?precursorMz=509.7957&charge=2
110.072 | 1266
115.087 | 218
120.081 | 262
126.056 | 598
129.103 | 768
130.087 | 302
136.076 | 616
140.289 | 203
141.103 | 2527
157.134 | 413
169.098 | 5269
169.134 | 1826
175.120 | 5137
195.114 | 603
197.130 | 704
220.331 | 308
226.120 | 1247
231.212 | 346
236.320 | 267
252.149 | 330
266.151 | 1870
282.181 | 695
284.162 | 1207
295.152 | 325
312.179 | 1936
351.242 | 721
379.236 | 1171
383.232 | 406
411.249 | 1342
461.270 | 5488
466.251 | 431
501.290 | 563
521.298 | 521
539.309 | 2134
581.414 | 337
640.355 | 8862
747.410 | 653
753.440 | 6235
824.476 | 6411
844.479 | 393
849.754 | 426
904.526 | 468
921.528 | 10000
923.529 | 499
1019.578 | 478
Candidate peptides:
- PPAITQVHR [99%]
Chemical formula: C45H75N15O12 | Calculated mass: 1017.5720 Da | Matched intensity: 82% | Cleavages seen: 8 of 8 | Protein's organism: Homo sapiens
Assignments:
110.07	imm(H)
141.10	int(PA-CO)
169.10	int(PA)
175.12	y(1)
195.11	b(2)
266.15	b(3)
282.18	int(PAI)
295.15	y(2)-NH3
312.18	y(2)
351.24	a(4)
379.24	b(4)
383.23	int(PAIT)
411.25	y(3)
461.27	y(8) 2+
521.30	y(4)-H2O
539.31	y(4)
640.36	y(5)
753.44	y(6)
824.48	y(7)
844.48	b(8)
921.53	y(8)

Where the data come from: Sample organism: Homo sapiens. The data were collected using HCD fragmentation.